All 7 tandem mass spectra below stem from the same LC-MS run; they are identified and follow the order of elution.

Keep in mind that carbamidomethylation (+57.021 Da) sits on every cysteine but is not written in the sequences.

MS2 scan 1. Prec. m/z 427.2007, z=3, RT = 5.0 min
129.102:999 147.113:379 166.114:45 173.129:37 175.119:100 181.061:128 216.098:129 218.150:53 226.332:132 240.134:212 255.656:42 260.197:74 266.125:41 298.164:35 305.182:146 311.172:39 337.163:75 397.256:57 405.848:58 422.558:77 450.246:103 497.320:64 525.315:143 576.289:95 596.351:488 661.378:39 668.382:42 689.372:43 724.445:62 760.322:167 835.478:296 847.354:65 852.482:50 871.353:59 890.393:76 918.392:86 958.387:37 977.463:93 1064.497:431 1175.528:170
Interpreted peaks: 147.113 (y1); 218.150 (y2); 305.182 (y3); 977.463 (y9); 1064.497 (y10); 216.098 (b2); 129.102 (y1-H2O); 266.125 (y5-H2O 2+); 1175.528 (y11-NH3); 958.387 (b9-NH3)
Proposed peptides: {"SQSSQRGEDSAK": "90%"}
Share of listed intensity explained: 45% | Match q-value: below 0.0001 | Observed mass: 1278.580 Da | Order taken from the database: S1-Q2, S4-D9

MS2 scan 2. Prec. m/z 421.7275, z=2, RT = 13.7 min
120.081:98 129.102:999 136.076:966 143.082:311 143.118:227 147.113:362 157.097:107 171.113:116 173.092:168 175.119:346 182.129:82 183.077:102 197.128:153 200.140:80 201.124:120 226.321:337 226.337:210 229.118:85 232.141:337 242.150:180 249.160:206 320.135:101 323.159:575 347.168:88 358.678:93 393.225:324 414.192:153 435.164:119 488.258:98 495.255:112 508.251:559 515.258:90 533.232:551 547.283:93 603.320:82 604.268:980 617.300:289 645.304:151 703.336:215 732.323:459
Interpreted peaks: 175.119 (y1); 488.258 (y4); 617.300 (y5)
Proposed peptides: {"KPEQGQR": "90%"}
Share of listed intensity explained: 7% | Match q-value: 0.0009 | Observed mass: 841.440 Da | Order taken from the database: K1-P2, Q4-Q6

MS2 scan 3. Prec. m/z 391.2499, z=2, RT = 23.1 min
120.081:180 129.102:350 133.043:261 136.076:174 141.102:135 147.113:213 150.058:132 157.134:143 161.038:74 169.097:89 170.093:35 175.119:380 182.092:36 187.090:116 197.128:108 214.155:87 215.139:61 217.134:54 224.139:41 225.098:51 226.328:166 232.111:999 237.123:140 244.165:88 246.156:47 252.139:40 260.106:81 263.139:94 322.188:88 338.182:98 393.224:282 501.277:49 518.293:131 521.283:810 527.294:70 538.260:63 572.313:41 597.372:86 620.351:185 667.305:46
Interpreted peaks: 147.113 (y1); 597.372 (y5); 129.102 (y1-H2O); 157.134 (a2); 244.165 (a3)
Proposed peptides: {"ALSHILK": "85%"}
Share of listed intensity explained: 14% | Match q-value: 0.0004 | Observed mass: 780.485 Da | Order taken from the database: A1-L2, S3-L6

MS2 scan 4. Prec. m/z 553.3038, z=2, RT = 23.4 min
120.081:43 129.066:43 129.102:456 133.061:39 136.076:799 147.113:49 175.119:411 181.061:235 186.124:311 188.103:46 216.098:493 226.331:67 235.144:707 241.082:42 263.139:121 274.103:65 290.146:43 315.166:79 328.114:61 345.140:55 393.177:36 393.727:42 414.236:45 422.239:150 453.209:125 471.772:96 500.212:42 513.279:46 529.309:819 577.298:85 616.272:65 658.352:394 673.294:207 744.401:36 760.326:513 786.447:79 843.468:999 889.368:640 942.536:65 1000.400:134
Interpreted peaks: 175.119 (y1); 529.309 (y5); 658.352 (y6); 786.447 (y7); 393.727 (y7 2+); 843.468 (y8); 422.239 (y8 2+); 942.536 (y9); 471.772 (y9 2+); 263.139 (b2); 577.298 (b5); 235.144 (a2); 186.124 (GK internal); 315.166 (GKE internal); 414.236 (VGKE internal); 136.076 (immonium Y)
Proposed peptides: {"YVGKEPSGLR": "99%"}
Share of listed intensity explained: 59% | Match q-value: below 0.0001 | Observed mass: 1104.593 Da | Order taken from the database: P6-L9
Looks chimeric with: SQESGYYDR [z=2] - 216.098 (b2); 290.146 (y2); 345.140 (b3); 453.209 (y3); 616.272 (y4); 673.294 (y5); 760.326 (y6); 889.368 (y7)

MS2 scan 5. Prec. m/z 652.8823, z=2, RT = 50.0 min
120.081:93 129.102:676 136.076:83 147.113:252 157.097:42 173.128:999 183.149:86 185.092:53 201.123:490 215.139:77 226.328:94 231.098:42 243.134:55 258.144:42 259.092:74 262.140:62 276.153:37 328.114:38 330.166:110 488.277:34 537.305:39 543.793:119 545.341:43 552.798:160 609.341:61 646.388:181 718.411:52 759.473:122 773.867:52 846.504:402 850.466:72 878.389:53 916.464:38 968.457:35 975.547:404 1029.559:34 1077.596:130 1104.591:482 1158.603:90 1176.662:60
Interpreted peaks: 147.113 (y1); 262.140 (y2); 537.305 (y4); 850.466 (y7); 1077.596 (y9); 1176.662 (y10); 129.102 (y1-H2O); 120.081 (immonium F)
Proposed peptides: {"KVNLAELFKDK": "90%"}
Share of listed intensity explained: 23% | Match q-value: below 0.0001 | Observed mass: 1303.750 Da | Order taken from the database: N3-L4, A5-L7, F8-K9
Looks chimeric with: SLEESITRLEK [z=2] - 201.123 (b2); 276.153 (y2); 330.166 (b3); 545.341 (y4); 646.388 (y5); 759.473 (y6); 846.504 (y7); 975.547 (y8); 1029.559 (b9); 1104.591 (y9); 1158.603 (b10)

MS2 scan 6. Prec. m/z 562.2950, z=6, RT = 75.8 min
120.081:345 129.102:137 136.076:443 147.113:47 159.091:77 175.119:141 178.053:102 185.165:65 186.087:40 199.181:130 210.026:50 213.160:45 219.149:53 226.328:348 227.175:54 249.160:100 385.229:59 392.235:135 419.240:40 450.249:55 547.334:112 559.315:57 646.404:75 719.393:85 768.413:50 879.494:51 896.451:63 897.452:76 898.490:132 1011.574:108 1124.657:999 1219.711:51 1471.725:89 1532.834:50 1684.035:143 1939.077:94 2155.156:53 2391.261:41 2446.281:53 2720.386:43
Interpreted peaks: 175.119 (y1); 559.315 (y4); 385.229 (y6 2+); 1219.711 (y10); 1532.834 (y13); 1939.077 (y16); 2155.156 (y18); 2446.281 (y21); 2720.386 (y23-NH3); 249.160 (a2); 120.081 (immonium F); 136.076 (immonium Y)
Proposed peptides: {"YLGQGLQYGSFTDLRHPTDLLSHPLPMRR": "90%"}
Share of listed intensity explained: 30% | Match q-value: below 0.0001 | Observed mass: 3367.726 Da | Order taken from the database: Y1-Y8, G9-F11, T12-D13, L14-H16, P17-D19, L20-H23, P24-L25, P26-R28

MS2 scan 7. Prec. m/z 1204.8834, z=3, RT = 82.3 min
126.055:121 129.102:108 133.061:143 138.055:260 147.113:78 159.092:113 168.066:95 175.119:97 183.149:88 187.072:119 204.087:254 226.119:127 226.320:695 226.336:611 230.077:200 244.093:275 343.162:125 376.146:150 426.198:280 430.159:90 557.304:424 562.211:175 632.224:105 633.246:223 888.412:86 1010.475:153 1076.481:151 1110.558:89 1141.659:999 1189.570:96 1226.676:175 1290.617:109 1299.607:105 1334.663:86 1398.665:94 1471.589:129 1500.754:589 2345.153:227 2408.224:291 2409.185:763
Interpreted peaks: 147.113 (y1); 557.304 (y5); 888.412 (y8); 1076.481 (y10); 1189.570 (y11); 1290.617 (y12); 1500.754 (y14); 1010.475 (b9); 1471.589 (b13); 129.102 (y1-H2O); 159.092 (immonium W)
Proposed peptides: {"KFCASGPYVGEDCPQWMVPITISTSEDPNQAK": "90%"}
Share of listed intensity explained: 22% | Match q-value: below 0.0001 | Observed mass: 3611.628 Da | Order taken from the database: K1-V9, G10-C13, P14-V18, P19-I20, S23-T24, S25-D27, P28-A31
Looks chimeric with: DNLTLWTSDTQGDEAEAGEGGEN [z=2] - 133.061 (y1); 230.077 (b2); 343.162 (b3); 376.146 (y4); 562.211 (y6); 633.246 (y7)

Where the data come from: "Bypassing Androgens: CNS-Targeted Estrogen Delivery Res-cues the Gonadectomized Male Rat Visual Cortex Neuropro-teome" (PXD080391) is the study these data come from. Biological source: Rattus norvegicus. Recorded for this sample: strain: Brown Norway; material: visual cortex. Protease: trypsin. MS/MS acquired on Orbitrap Exploris 480.